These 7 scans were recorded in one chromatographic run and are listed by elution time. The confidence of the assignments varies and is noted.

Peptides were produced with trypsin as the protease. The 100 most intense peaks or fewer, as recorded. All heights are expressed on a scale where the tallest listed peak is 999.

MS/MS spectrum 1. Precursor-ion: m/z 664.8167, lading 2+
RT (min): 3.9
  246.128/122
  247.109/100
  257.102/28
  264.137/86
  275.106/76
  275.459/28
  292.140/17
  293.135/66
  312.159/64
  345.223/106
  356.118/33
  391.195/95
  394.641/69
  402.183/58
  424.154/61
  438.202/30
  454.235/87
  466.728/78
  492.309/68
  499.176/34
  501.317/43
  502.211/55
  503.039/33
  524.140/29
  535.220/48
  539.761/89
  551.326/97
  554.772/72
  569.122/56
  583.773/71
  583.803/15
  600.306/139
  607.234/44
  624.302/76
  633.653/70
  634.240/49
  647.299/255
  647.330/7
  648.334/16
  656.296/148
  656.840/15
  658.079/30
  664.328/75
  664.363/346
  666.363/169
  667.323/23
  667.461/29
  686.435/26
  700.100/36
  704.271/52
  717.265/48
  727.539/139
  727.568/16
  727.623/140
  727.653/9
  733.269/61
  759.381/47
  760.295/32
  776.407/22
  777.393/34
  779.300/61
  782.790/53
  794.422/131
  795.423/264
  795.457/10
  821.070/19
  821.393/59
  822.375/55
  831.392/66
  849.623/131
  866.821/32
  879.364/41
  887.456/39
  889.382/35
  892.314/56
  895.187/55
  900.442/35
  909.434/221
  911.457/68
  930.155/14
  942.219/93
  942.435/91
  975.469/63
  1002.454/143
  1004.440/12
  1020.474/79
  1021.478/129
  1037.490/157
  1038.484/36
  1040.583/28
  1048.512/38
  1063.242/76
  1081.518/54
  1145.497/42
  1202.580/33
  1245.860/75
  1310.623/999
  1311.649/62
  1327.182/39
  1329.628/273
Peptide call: QYQDENFTKR
Reliability: highly likely
Monoisotopic mass: 1327.6157 Da
What each peak is:
- 551.326: y4
- 794.422: y6
- 909.434: y7
- 1037.490: y8
- 535.220: b4
- 648.334: y5-NH3
- 776.407: y6-H2O
- 777.393: y6-NH3
- 1020.474: y8-NH3
- 275.106: b2-NH3
- 402.183: b3-H2O
- 760.295: b6-H2O
- 264.137: a2
- 656.296: p-NH3++
- 1038.484: y8 iso1

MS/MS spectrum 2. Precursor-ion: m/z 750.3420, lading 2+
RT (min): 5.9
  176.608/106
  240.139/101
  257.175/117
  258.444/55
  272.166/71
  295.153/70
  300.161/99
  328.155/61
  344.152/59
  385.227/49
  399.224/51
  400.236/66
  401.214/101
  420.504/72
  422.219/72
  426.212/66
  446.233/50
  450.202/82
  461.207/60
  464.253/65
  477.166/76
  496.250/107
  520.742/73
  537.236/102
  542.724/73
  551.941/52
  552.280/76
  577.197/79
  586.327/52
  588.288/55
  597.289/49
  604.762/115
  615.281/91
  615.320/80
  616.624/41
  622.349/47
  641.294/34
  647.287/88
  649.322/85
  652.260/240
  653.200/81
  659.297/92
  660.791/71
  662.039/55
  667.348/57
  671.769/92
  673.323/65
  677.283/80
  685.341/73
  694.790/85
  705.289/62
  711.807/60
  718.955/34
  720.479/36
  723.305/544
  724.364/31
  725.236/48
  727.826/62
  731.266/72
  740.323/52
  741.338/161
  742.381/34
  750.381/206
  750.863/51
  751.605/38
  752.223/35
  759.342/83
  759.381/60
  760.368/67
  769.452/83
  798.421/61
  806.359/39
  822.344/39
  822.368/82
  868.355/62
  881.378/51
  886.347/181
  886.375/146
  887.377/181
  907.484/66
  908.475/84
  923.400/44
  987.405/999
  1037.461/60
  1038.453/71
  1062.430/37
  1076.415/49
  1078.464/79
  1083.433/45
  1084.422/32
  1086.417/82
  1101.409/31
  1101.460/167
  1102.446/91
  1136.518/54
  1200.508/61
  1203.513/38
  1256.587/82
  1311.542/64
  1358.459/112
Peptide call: LGEVNTYADDM(+15.99)QK
Reliability: almost certain
Monoisotopic mass: 1498.6610 Da
What each peak is:
- 537.236: y4
- 652.260: y5
- 723.305: y6
- 886.375: y7
- 987.405: y8
- 1101.460: y9
- 1200.508: y10
- 300.161: b3
- 399.224: b4
- 1078.464: b10
- 659.297: y6-CH4SO
- 705.289: y6-H2O
- 822.368: y7-CH4SO
- 868.355: y7-H2O
- 1037.461: y9-CH4SO
- 1083.433: y9-H2O
- 1084.422: y9-NH3
- 542.724: y9-NH3++
- 1136.518: y10-CH4SO
- 1311.542: y11-H2O
- 496.250: b5-NH3
- 597.289: b6-NH3
- 759.381: b7-H2O
- 272.166: a3
- 741.338: p-H2O++
- 450.202: internal NTYA

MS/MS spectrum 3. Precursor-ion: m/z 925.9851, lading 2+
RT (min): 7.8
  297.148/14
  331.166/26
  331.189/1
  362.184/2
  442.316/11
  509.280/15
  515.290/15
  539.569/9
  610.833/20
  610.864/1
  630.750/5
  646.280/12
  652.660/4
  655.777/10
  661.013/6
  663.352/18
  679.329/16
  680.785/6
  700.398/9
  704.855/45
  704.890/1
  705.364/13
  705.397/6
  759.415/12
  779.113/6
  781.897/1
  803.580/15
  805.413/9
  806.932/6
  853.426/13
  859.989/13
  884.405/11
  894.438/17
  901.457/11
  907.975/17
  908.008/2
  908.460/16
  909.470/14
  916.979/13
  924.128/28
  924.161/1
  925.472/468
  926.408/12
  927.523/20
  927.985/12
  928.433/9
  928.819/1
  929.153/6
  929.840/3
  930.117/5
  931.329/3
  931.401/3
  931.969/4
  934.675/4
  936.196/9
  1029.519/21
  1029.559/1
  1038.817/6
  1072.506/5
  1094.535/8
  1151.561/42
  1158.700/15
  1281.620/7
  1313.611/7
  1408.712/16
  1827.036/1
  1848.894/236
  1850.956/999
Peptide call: LESIKEGGGASLAEYQAK
Reliability: about even
What each peak is:
- 509.280: y4
- 1094.535: y11
- 1151.561: y12
- 1408.712: y14
- 704.855: y14++
- 700.398: b6
- 1029.519: b11
- 805.413: y7-NH3
- 853.426: b9-H2O
- 916.979: p-H2O++
- 1850.956: p

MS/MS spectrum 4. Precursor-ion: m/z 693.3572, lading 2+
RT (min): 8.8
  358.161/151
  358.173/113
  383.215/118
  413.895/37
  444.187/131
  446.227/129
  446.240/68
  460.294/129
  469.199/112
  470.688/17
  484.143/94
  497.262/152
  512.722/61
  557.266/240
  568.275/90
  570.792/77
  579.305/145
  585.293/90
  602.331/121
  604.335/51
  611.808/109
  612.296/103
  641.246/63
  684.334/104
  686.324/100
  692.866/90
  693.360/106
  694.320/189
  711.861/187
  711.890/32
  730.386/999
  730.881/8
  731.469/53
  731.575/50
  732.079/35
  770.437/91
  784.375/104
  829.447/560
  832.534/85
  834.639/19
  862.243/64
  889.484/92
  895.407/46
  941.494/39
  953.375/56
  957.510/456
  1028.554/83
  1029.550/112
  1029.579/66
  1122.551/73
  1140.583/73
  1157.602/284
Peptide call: DIEAQVQQEGLR
Reliability: almost certain
Monoisotopic mass: 1384.6947 Da
What each peak is:
- 602.331: y5
- 730.386: y6
- 829.447: y7
- 957.510: y8
- 1028.554: y9
- 1157.602: y10
- 579.305: y10++
- 358.161: b3
- 557.266: b5
- 784.375: b7
- 585.293: y5-NH3
- 1140.583: y10-NH3
- 570.792: y10-NH3++
- 895.407: b8-NH3
- 693.360: p++

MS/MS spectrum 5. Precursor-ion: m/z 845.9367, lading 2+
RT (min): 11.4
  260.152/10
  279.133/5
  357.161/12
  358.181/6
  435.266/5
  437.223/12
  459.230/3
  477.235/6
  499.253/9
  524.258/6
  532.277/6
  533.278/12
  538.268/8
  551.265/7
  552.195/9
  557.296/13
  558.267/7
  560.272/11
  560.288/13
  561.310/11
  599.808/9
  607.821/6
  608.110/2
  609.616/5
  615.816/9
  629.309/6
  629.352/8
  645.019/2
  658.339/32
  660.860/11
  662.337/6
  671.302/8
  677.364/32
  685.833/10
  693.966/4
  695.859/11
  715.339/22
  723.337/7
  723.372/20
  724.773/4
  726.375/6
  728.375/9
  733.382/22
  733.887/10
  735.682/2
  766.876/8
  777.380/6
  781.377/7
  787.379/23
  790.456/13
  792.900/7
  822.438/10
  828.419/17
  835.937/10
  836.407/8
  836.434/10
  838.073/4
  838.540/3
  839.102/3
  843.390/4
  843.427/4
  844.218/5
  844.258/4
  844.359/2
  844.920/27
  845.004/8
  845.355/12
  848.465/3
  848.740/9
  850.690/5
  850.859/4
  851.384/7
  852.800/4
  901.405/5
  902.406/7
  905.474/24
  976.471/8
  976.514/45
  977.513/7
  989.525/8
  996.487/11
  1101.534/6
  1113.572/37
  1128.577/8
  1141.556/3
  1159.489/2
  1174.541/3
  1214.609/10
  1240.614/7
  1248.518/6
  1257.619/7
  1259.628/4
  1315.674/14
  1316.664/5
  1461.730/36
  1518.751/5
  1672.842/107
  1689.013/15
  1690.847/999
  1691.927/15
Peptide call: EVFTTHADLSGVMGVK
Reliability: highly likely
Monoisotopic mass: 1689.8396 Da
What each peak is:
- 677.364: y7
- 790.456: y8
- 905.474: y9
- 976.514: y10
- 1113.572: y11
- 557.296: y11++
- 1214.609: y12
- 607.821: y12++
- 1315.674: y13
- 658.339: y13++
- 477.235: b4
- 715.339: b6
- 901.405: b8
- 1101.534: b10
- 551.265: b10++
- 1257.619: b12
- 629.309: b12++
- 723.337: b14++
- 358.181: b3-H2O
- 459.230: b4-H2O
- 560.272: b5-H2O
- 996.487: b9-H2O
- 685.833: b13-H2O++
- 1690.847: p
- 977.513: y10 iso1

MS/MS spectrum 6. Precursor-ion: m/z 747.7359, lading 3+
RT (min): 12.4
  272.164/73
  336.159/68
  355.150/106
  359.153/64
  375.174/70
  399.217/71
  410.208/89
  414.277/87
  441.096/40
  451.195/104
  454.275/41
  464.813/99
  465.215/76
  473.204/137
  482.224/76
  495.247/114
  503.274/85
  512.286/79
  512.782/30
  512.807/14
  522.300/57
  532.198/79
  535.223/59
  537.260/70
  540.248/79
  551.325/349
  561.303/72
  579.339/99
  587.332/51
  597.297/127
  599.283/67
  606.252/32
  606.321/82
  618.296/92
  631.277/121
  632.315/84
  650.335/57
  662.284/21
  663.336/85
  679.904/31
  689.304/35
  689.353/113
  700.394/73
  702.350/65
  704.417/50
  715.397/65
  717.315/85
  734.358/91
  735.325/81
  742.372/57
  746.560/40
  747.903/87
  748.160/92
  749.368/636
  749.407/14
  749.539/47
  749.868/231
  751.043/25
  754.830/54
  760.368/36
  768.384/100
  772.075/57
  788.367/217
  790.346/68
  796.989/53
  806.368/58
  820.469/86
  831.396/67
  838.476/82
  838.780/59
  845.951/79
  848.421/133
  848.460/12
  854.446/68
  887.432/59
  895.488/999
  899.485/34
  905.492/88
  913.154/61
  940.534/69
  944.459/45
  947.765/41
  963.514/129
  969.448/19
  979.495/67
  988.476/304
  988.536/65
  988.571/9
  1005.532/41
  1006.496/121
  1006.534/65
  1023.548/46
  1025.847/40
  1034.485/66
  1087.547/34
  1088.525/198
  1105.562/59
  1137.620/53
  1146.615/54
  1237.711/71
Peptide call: VTVAYAENGTVLQGSTVAAVYK
Reliability: highly likely
Monoisotopic mass: 2240.1689 Da
What each peak is:
- 551.325: y5
- 838.476: y8
- 895.488: y9
- 1023.548: y10
- 512.286: y10++
- 854.446: y17++
- 734.358: b7
- 848.421: b8
- 1006.496: b10
- 1105.562: b11
- 820.469: y8-H2O
- 1005.532: y10-H2O
- 1006.534: y10-NH3
- 503.274: y10-H2O++
- 845.951: y17-NH3++
- 587.332: b6-H2O
- 831.396: b8-NH3
- 887.432: b9-H2O
- 988.476: b10-H2O
- 1087.547: b11-H2O
- 1088.525: b11-NH3
- 272.164: internal TVA

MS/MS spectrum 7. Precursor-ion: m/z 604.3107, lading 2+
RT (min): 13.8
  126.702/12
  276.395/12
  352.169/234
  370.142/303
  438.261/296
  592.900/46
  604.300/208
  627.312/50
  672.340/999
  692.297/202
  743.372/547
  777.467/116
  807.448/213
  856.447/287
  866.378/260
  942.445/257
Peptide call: FGFLAPGLDDR
Reliability: highly likely
Monoisotopic mass: 1206.6033 Da
What each peak is:
- 672.340: y6
- 743.372: y7
- 856.447: y8
- 352.169: b3